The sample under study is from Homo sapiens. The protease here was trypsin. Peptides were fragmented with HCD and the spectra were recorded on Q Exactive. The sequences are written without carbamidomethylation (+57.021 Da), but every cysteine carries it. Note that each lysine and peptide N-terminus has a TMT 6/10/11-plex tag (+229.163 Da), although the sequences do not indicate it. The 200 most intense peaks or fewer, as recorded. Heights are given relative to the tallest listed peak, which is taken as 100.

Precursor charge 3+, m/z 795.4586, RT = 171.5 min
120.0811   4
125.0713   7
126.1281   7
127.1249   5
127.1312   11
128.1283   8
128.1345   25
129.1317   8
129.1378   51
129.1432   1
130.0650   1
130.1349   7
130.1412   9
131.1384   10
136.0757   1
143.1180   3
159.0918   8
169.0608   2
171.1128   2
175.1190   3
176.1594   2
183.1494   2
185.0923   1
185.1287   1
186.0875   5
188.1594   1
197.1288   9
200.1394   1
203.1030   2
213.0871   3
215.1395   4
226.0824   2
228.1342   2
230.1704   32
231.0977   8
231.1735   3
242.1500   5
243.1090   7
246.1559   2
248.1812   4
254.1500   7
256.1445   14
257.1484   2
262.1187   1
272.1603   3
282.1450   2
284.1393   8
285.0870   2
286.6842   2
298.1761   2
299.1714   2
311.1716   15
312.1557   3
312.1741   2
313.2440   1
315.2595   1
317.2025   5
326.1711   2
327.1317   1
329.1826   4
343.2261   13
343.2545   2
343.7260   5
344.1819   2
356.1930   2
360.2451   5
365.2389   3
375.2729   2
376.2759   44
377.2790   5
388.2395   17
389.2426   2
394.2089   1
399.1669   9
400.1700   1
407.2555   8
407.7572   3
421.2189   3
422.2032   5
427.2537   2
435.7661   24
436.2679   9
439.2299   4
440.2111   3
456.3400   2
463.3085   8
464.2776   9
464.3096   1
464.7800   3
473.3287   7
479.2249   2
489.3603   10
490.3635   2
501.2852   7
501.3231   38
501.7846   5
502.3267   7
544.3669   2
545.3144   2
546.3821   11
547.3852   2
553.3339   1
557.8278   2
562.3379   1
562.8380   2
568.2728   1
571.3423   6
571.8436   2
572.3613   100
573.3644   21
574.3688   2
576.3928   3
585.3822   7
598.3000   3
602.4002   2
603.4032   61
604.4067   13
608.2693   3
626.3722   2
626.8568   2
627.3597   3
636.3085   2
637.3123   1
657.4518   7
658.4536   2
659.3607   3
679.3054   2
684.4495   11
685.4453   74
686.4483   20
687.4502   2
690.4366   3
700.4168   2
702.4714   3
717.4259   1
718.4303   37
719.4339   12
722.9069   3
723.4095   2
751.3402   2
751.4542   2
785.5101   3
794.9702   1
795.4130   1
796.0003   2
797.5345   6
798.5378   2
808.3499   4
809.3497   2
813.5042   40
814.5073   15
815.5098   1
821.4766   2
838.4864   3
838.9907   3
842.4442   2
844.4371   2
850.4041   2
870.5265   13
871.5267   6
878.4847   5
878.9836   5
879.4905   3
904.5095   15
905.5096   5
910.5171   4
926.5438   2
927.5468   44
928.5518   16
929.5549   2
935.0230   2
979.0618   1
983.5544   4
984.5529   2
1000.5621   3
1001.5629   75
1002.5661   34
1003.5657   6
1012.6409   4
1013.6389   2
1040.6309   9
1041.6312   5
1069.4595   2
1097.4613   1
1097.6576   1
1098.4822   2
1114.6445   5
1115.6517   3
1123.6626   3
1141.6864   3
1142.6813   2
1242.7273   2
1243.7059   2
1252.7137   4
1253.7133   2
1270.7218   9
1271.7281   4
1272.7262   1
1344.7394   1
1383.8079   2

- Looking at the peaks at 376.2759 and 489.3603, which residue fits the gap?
  The gap equals 113.0844 and corresponds to leucine or isoleucine (L/I), which has a residue mass of 113.0841.

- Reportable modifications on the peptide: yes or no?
  No, there is none to report.

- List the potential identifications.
  SAIAIQGGLTELPWDGGLK
Est. probability: 99%

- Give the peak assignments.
  tag reporter 126.1281, tag reporter 127.1249, tag reporter 127.1312, tag reporter 128.1283, tag reporter 128.1345, tag reporter 129.1317, tag reporter 129.1378, tag reporter 129.1432, tag reporter 130.1349, tag reporter 130.1412, tag reporter 131.1384, GL-CO internal 143.1180, Imm-W 159.0918, GL internal 171.1128, AI internal 185.1287, QG internal 186.0875, LT-H2O internal 197.1288, TE-CO internal 203.1030, TE-H2O internal 213.0871, LT internal 215.1395, GGL internal 228.1342, tag ion 230.1704, TE internal 231.0977, tag ion 13C 231.1735, IQ internal 242.1500, QGG internal 243.1090, GLT-H2O internal 254.1500, PW-CO internal 256.1445, PW-CO internal 13C 257.1484, GLT internal 272.1603, PW internal 284.1393, IQG internal 299.1714, b1 317.2025, LTE-H2O internal 326.1711, GGLT internal 329.1826, LTE internal 344.1819, IQGG internal 356.1930, a2 360.2451, y1 376.2759, y1 13C 377.2790, b2 388.2395, b2 13C 389.2426, PWD internal 399.1669, PWD internal 13C 400.1700, a3 473.3287, y2 489.3603, y2 13C 490.3635, y7^2 501.2852, b3 501.3231, y7^2 13C 501.7846, b3 13C 502.3267, a4 544.3669, y3 546.3821, y3 13C 547.3852, y8^2 557.8278, b4 572.3613, b4 13C 573.3644, b4 13C2 574.3688, y4 603.4032, y4 13C 604.4067, a5 657.4518, a5 13C 658.4536, b5 685.4453, b5 13C 686.4483, b5 13C2 687.4502, y5-H2O 700.4168, y5 718.4303, y5 13C 719.4339, a6 785.5101, b6 813.5042, b6 13C 814.5073, b6 13C2 815.5098, b7 870.5265, b7 13C 871.5267, y6 904.5095, y6 13C 905.5096, b8-NH3 910.5171, b8 927.5468, b8 13C 928.5518, b8 13C2 929.5549, y7-H2O 983.5544, y7-H2O 13C 984.5529, y7 1001.5629, y7 13C 1002.5661, y7 13C2 1003.5657, a9 1012.6409, a9 13C 1013.6389, b9 1040.6309, b9 13C 1041.6312, y8 1114.6445, y8 13C 1115.6517, b10-H2O 1123.6626, b10 1141.6864, b10 13C 1142.6813, a11 1242.7273, b11-H2O 1252.7137, b11-H2O 13C 1253.7133, b11 1270.7218, b11 13C 1271.7281, b11 13C2 1272.7262, y10 1344.7394, b12 1383.8079

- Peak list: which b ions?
  b1, b2, b3, b4, b5, b6, b7, b8, b9, b10, b11 and b12.